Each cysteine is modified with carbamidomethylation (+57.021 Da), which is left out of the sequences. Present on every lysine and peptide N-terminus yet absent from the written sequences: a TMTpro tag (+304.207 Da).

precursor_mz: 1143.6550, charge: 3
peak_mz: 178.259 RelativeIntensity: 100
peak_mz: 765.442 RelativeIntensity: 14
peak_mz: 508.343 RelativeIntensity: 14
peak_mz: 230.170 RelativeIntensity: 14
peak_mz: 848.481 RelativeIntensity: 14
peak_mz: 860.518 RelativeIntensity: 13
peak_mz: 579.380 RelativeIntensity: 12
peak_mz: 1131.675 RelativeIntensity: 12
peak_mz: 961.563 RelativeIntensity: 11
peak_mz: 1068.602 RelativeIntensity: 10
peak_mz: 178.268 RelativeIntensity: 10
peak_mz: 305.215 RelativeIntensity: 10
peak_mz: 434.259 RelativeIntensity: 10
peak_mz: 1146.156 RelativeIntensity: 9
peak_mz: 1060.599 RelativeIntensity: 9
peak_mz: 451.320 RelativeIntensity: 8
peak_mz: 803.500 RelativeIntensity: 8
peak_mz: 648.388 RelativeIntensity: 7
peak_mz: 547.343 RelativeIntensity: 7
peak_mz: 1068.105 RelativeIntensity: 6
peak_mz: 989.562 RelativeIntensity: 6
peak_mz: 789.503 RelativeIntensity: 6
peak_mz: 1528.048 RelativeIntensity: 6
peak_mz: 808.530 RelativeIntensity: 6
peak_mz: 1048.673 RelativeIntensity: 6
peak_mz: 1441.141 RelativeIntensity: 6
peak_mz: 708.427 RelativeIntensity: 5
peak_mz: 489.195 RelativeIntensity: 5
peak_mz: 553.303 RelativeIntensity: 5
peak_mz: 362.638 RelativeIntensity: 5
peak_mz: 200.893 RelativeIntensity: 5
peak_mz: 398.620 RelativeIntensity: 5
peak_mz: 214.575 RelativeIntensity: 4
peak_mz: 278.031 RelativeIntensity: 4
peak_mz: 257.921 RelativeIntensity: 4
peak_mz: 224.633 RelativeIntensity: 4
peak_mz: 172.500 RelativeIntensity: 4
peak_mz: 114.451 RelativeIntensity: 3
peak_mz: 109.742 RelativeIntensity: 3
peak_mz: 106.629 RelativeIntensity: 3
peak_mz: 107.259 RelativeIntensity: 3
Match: ELTGLGNALKNPFGNVGLLM(ox)GEAGK, probability 99%
Molecular formula: C134[13C]21H257N33[15N]6O44S
Theoretical neutral mass: 3427.9319 Da
Mass error: +3.3 ppm
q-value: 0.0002
From protein: Very long-chain specific acyl-CoA dehydrogenase, mitochondrial (Acadvl, P50544)
Protein positions: 484-508
Species: Mus musculus
Observed mass: 3427.943 Da
Order not fixed by the main ion series: G4-N7, L9-K10, P12-N15, V16-G17, L18-M20
Fragment annotation:
451.320 y1 +K
508.343 y2 +G
579.380 y3 +A
708.427 y4 +E
765.442 y5 +G
434.259 b1 +E
547.343 b2 +L
648.388 b3 +T
989.562 b7
1060.599 b8 +A
803.500 b10 2+ +LK
860.518 b11 2+ +N
1068.105 b15 2+
1146.156 b17 2+ +VG
848.481 y6-CH4SO
1131.675 y9-CH4SO
961.563 a7
305.215 tag ion
1068.602 b15 2+ isotope

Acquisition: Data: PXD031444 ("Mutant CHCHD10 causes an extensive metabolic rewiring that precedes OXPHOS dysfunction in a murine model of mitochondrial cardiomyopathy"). Sample species: Mus musculus. Recorded for this sample: material: heart. Digestion protease: trypsin. For these measurements the instrument was Orbitrap Fusion Lumos and fragmentation was done by HCD.